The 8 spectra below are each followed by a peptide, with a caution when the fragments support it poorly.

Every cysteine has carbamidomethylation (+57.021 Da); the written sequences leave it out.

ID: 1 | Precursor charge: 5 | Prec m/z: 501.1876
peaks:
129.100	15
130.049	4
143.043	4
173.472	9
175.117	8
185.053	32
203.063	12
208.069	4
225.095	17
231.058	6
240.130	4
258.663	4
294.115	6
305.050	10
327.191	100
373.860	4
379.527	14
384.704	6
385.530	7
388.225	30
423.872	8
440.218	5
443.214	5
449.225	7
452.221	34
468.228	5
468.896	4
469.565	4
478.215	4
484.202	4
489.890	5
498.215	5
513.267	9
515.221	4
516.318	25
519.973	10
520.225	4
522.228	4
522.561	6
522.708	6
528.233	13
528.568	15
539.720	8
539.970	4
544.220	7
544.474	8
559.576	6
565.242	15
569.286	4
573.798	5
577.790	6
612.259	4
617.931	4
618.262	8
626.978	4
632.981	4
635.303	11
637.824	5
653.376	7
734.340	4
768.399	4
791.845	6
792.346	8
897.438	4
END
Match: DDSHS[Phospho]AEDS[Phospho]EDEKEDHKNVR
Probability: 55%
Other possibilities: DDS[Phospho]HSAEDS[Phospho]EDEKEDHKNVR (40%)
The peaks do not settle the modification site.
Fragment assignments, assuming the first: 175.117 is y(1) | 203.063 is a(2) | 225.095 is internal SH | 231.058 is b(2) | 258.663 is y(4) 2+ | 327.191 is y(5) 2+ | 384.704 is y(6) 2+ | 385.530 is y(9) 3+ | 388.225 is y(3) | 423.872 is y(10) 3+ | 440.218 is y(7)-H2O 2+ | 449.225 is y(7) 2+ | 513.267 is y(8) 2+ | 516.318 is y(4) | 577.790 is y(9) 2+ | 635.303 is y(10) 2+ | 653.376 is y(5) | 734.340 is y(12)-H3PO4 2+ | 768.399 is y(6) | 791.845 is y(13)-H3PO4 2+ | 792.346 is y(13)-H3PO4 2+ isotope | 897.438 is y(7)

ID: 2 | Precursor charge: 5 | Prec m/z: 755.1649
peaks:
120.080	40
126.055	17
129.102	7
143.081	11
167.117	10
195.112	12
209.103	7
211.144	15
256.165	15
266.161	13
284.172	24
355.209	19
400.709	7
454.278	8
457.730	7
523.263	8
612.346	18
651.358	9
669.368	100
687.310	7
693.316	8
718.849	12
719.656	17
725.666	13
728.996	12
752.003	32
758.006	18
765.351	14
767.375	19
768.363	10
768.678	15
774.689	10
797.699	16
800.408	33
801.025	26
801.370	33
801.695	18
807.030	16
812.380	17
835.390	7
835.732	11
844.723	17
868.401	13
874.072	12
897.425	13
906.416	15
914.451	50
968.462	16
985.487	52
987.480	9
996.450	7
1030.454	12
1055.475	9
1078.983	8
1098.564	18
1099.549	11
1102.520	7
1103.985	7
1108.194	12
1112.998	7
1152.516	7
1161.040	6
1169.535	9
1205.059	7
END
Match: unknown

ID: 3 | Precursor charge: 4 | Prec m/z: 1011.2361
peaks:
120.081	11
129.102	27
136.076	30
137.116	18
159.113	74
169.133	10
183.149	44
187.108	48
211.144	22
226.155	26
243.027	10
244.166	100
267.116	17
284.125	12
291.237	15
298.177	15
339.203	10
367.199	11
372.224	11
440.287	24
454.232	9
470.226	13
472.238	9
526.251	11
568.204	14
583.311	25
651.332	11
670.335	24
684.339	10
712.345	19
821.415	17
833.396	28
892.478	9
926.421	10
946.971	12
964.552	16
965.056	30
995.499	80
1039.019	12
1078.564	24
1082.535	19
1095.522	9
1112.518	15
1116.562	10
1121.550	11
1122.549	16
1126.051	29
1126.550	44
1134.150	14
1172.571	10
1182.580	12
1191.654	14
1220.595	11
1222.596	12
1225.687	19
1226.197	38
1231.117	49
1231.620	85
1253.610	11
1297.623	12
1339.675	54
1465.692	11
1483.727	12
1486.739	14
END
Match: no confident match

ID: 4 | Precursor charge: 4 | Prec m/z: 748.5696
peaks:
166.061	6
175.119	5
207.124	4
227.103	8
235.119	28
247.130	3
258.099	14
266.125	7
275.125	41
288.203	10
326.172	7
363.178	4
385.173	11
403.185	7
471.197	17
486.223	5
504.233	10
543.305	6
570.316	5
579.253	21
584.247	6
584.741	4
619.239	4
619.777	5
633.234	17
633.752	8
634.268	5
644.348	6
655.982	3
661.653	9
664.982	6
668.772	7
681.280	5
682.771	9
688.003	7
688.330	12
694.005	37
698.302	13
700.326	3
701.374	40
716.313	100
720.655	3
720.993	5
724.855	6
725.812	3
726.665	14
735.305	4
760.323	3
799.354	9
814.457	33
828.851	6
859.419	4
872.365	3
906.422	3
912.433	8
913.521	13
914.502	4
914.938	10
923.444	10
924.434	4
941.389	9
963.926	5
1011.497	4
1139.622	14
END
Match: HHQTPDPHQEENHS[Phospho]PEVIGTWS[Phospho]LR
Probability: 95%
Other possibilities: HHQTPDPHQEENHS[Phospho]PEVIGT[Phospho]WSLR (5%)
The peaks do not settle the modification site.
Elemental formula: C122H181N39O46P2; Calculated monoisotopic mass: 2990.2498 Da
Fragment assignments, assuming the first: 175.119 is y(1) | 207.124 is internal PH-CO | 227.103 is internal PE | 235.119 is internal PH | 247.130 is a(2) | 266.125 is internal HQ | 275.125 is b(2) | 288.203 is y(2) | 326.172 is internal PEV | 363.178 is internal PHQ | 385.173 is b(3)-H2O | 403.185 is b(3) | 486.223 is b(4)-H2O | 504.233 is b(4) | 543.305 is y(4)-H3PO4 | 570.316 is y(10)-H3PO4 2+ | 644.348 is y(5)-H3PO4 | 681.280 is y(16) 3+ | 698.302 is b(6)-H2O | 701.374 is y(6)-H3PO4 | 716.313 is b(6) | 725.812 is b(12) 2+ | 735.305 is internal PHQEEN | 799.354 is y(6) | 814.457 is y(7)-H3PO4 | 828.851 is b(14)-H3PO4 2+ | 912.433 is y(7) | 913.521 is y(8)-H3PO4 | 1011.497 is y(8) | 1139.622 is y(10)-H3PO4

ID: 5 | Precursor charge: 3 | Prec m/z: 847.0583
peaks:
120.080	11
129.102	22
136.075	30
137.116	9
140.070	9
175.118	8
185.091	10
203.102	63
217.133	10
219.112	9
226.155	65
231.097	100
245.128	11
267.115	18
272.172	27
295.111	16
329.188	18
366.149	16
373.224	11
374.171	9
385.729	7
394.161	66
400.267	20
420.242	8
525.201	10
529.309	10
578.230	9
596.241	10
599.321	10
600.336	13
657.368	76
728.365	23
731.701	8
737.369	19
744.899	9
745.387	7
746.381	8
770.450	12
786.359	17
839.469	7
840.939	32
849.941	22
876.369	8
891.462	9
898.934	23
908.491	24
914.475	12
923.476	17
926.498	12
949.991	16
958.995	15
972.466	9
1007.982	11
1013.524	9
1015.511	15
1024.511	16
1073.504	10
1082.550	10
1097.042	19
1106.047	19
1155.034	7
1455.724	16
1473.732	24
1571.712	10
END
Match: TEYMAFPKPFESSSS[Phospho]IGAEKPR
Probability: 95%
Elemental formula: C110H168N27O38PS; Calculated monoisotopic mass: 2538.1502 Da
Fragment assignments: 120.080 is Imm-F | 136.075 is Imm-Y | 175.118 is y(1) | 203.102 is a(2) | 217.133 is internal FP-CO | 219.112 is internal AF | 226.155 is internal PK | 231.097 is b(2) | 245.128 is internal FP | 267.115 is internal YM-CO | 272.172 is y(2) | 295.111 is internal YM | 329.188 is y(6) 2+ | 366.149 is internal YMA | 373.224 is internal FPK | 374.171 is internal PFE | 385.729 is y(7) 2+ | 394.161 is b(3) | 400.267 is y(3) | 420.242 is y(8)-H3PO4 2+ | 525.201 is b(4) | 529.309 is y(4) | 578.230 is b(5)-H2O | 596.241 is b(5) | 599.321 is internal PKPFE | 657.368 is y(6) | 737.369 is y(14)-H3PO4 2+ | 770.450 is y(7) | 786.359 is y(14) 2+ | 839.469 is y(8)-H3PO4 | 849.941 is y(16)-H3PO4 2+ | 898.934 is y(16) 2+ | 923.476 is y(17)-H3PO4 2+ | 926.498 is y(9)-H3PO4 | 958.995 is y(18)-H3PO4 2+ | 972.466 is y(17) 2+ | 1007.982 is y(18) 2+ | 1073.504 is y(19) 2+ | 1106.047 is y(20)-H3PO4 2+ | 1155.034 is y(20) 2+ | 1473.732 is y(14)-H3PO4 | 1571.712 is y(14)

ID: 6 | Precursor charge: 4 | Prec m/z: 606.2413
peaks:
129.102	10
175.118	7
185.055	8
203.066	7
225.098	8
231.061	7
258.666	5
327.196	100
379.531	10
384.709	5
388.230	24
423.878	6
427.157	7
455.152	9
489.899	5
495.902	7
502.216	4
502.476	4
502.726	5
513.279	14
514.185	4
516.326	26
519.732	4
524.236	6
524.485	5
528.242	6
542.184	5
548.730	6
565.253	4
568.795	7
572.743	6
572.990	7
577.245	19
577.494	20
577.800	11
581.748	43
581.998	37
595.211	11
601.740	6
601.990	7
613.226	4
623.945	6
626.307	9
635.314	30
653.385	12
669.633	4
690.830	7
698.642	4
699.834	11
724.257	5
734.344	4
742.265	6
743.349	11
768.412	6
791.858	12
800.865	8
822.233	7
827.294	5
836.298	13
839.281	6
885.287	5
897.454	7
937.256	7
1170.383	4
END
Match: DDSHSAEDS[Phospho]EDEKEDHKNVR
Probability: 60%
Other possibilities: DDSHS[Phospho]AEDSEDEKEDHKNVR (35%); DDS[Phospho]HSAEDSEDEKEDHKNVR (5%)
The peaks do not settle the modification site.
Fragment assignments, assuming the first: 175.118 is y(1) | 203.066 is a(2) | 225.098 is internal SH | 231.061 is b(2) | 258.666 is y(4) 2+ | 327.196 is y(5) 2+ | 384.709 is y(6) 2+ | 388.230 is y(3) | 423.878 is y(10) 3+ | 427.157 is a(4) | 455.152 is b(4) | 502.216 is internal EDEK | 513.279 is y(8) 2+ | 514.185 is a(5) | 516.326 is y(4) | 542.184 is b(5) | 548.730 is y(18) 4+ | 568.795 is y(9)-H2O 2+ | 577.800 is y(9) 2+ | 581.748 is precursor-H3PO4 4+ | 581.998 is precursor-H3PO4 4+ isotope | 595.211 is b(6)-H2O | 601.740 is precursor-H2O 4+ | 601.990 is precursor-NH3 4+ | 613.226 is b(6) | 626.307 is y(10)-H2O 2+ | 635.314 is y(10) 2+ | 653.385 is y(5) | 690.830 is y(11)-H2O 2+ | 699.834 is y(11) 2+ | 724.257 is b(7)-H2O | 734.344 is y(12)-H3PO4 2+ | 742.265 is b(7) | 768.412 is y(6) | 791.858 is y(13)-H3PO4 2+ | 836.298 is b(15)-H3PO4 2+ | 839.281 is b(8)-H2O | 885.287 is b(15) 2+ | 897.454 is y(7) | 1170.383 is b(11)-H3PO4

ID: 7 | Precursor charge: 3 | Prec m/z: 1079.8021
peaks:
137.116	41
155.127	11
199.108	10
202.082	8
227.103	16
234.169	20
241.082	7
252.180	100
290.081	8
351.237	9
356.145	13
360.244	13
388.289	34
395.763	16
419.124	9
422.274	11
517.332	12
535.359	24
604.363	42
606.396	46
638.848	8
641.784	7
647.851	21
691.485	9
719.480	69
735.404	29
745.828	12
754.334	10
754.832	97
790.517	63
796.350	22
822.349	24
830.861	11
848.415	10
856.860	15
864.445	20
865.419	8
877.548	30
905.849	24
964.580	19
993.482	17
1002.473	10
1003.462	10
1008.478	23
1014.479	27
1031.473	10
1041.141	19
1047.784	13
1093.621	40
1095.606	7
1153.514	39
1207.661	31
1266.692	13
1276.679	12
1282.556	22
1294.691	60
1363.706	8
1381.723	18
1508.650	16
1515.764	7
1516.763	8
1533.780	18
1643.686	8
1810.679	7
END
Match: R[Label:13C(6)15N(4)]LAALALASSENSSS[Phospho]T[Phospho]PEECEEMSEK[Label:13C(6)15N(2)]PK[Label:13C(6)15N(2)]
Probability: 75%
Other possibilities: R[Label:13C(6)15N(4)]LAALALASSENSS[Phospho]ST[Phospho]PEECEEMSEK[Label:13C(6)15N(2)]PK[Label:13C(6)15N(2)] (15%)
The peaks do not settle the modification site.
Fragment assignments, assuming the first: 137.116 is y(1)-H2O | 155.127 is y(1) | 199.108 is internal PE-CO | 202.082 is internal NS | 227.103 is internal PE | 234.169 is y(2)-H2O | 252.180 is y(2) | 290.081 is internal EC | 351.237 is b(3) | 356.145 is internal PEE | 360.244 is b(7) 2+ | 388.289 is y(3) | 395.763 is b(8) 2+ | 419.124 is internal EEC | 422.274 is b(4) | 517.332 is y(4) | 535.359 is b(5) | 604.363 is y(5) | 606.396 is b(6) | 638.848 is b(13)-H2O 2+ | 641.784 is y(10) 2+ | 647.851 is b(13) 2+ | 691.485 is a(7) | 719.480 is b(7) | 735.404 is y(6) | 745.828 is y(12)-H2O 2+ | 754.832 is y(12) 2+ | 790.517 is b(8) | 796.350 is y(13)-H3PO4 2+ | 856.860 is b(16)-NH3 2+ | 864.445 is y(7) | 877.548 is b(9) | 964.580 is b(10) | 993.482 is y(8) | 1093.621 is b(11) | 1153.514 is y(9) | 1207.661 is b(12) | 1266.692 is a(13) | 1276.679 is b(13)-H2O | 1282.556 is y(10) | 1294.691 is b(13) | 1363.706 is b(14)-H2O | 1381.723 is b(14) | 1508.650 is y(12)

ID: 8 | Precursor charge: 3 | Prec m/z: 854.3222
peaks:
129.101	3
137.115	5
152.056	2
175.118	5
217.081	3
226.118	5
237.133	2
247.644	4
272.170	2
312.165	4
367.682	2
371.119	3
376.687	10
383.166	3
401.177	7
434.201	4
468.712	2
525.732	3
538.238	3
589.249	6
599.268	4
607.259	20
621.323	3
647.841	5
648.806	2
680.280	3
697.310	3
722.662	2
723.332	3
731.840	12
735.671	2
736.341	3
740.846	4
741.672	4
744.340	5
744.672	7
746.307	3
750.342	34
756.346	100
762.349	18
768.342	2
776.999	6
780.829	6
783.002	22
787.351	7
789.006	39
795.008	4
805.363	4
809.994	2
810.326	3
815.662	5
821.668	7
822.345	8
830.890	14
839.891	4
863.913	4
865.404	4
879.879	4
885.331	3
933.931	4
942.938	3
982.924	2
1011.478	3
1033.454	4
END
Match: ERDHS[Phospho]PTPS[Phospho]VFNS[Phospho]DEERYR
Probability: 70%
Other possibilities: ERDHS[Phospho]PT[Phospho]PSVFNS[Phospho]DEERYR (25%)
The peaks do not settle the modification site.
Fragment assignments, assuming the first: 175.118 is y(1) | 247.644 is y(3) 2+ | 312.165 is y(4) 2+ | 367.682 is y(5)-H2O 2+ | 376.687 is y(5) 2+ | 383.166 is b(3)-H2O | 401.177 is b(3) | 434.201 is y(6) 2+ | 468.712 is y(7)-H3PO4 2+ | 525.732 is y(8)-H3PO4 2+ | 538.238 is b(4) | 599.268 is y(9)-H3PO4 2+ | 607.259 is b(5)-H3PO4 | 648.806 is y(10)-H3PO4 2+ | 780.829 is y(12)-H3PO4 2+ | 805.363 is b(7)-H3PO4 | 821.668 is precursor-H3PO4 3+ | 879.879 is y(14)-H3PO4 2+ | 885.331 is b(7)-H2O

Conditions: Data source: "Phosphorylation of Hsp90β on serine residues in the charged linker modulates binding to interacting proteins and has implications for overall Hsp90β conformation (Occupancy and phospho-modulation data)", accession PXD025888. The biological material was derived from Homo sapiens. For these measurements the instrument was Orbitrap Fusion.